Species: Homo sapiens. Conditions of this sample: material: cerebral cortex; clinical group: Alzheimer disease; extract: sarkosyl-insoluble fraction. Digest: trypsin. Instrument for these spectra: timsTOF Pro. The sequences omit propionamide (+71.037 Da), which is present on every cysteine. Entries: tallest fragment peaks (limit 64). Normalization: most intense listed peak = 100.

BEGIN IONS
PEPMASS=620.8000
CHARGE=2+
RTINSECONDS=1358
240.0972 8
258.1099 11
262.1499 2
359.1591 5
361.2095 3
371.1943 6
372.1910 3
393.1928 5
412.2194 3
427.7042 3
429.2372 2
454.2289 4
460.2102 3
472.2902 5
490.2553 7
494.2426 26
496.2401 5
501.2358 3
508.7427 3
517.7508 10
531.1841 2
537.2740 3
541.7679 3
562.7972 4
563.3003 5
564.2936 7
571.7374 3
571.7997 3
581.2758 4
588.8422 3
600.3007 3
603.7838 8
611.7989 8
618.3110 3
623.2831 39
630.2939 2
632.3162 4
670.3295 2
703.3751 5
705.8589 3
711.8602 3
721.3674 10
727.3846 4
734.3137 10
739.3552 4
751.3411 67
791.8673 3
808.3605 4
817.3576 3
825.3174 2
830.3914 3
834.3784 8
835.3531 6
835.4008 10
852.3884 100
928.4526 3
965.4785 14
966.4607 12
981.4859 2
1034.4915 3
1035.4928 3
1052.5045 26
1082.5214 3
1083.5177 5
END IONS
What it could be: {"STSITQETMSR": "99%"}
Monoisotopic mass: 1239.5765 Da
Error: +7.2 ppm
Matched intensity: 68%
Bonds covered: 8 of 10
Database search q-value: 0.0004
Protein match: Microtubule-associated protein RP/EB family member 2 (MAPRE2, Q15555)
Protein's organism: Homo sapiens
Cleavage: one end was not made by the enzyme
Annotated peaks:
  852.39 y7
  751.34 y6
  623.28 y5
  494.24 y4
  1052.50 y9
  965.48 y8
  258.11 b3-H2O
  734.31 y6-NH3
  517.75 y9-H2O(2+)
  834.38 y7-H2O
  611.80 p-H2O(2+)
  490.26 b5
  371.19 b4-H2O
  835.35 y7-NH3
  393.19 y3
  359.16 internal-TQE
  618.31 b6
  1035.49 y9-NH3
  1034.49 y9-H2O
  600.30 b6-H2O
  830.39 b8-H2O
  262.15 y2